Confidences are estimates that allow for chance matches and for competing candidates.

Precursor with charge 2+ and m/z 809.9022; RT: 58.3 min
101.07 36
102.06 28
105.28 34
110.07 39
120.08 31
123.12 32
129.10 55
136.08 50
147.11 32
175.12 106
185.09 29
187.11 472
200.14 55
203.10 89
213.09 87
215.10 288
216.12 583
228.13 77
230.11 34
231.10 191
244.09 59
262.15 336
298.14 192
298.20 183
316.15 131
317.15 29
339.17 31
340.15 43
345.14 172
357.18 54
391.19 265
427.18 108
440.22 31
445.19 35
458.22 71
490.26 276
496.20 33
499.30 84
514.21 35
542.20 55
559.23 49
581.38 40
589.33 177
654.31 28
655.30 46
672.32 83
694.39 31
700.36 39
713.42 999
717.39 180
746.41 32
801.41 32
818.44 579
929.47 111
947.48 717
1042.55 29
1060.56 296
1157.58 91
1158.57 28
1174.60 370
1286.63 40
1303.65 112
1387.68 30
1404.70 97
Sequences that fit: {"DVTENLETQVVESR": "99%"}
Modified residues: none
Monoisotopic mass: 1617.7846 Da
Matched intensity: 72%
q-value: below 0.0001
Protein: Cyclic AMP-responsive element-binding protein 3-like protein 4 (CREB3L4, Q8TEY5)
Location: 342-355
Organism: Homo sapiens
Measured neutral mass: 1617.790 Da
Residues the ladder does not order: D1-V2
Explained peaks:
947.48 → y8
818.44 → y7
187.11 → a2
1174.60 → y10
262.15 → y2
1060.56 → y9
215.10 → b2
490.26 → y4
391.19 → y3
298.14 → b3-H2O
231.10 → internal TE
717.39 → y6
589.33 → y5
345.14 → internal TEN
316.15 → b3
1303.65 → y11
929.47 → y8-H2O
427.18 → b4-H2O
175.12 → y1
1404.70 → y12
1157.58 → y10-NH3
203.10 → internal TE-CO
213.09 → internal TE-H2O
672.32 → b6
228.13 → internal NL
458.22 → internal TENL
244.09 → internal EN
542.20 → b5-NH3
200.14 → internal NL-CO
357.18 → internal ENL
559.23 → b5
655.30 → b6-NH3
1286.63 → y11-NH3
700.36 → y6-NH3
101.07 → Q immonium
445.19 → b4
230.11 → internal TQ
801.41 → y7-NH3
339.17 → internal ENL-H2O
1042.55 → y9-H2O
102.06 → E immonium
654.31 → b6-H2O

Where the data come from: Sample: Homo sapiens. Sample conditions: strain: VCaP; material: prostate cancer cell line. Protease: trypsin. Instrument: Q Exactive Plus, HCD.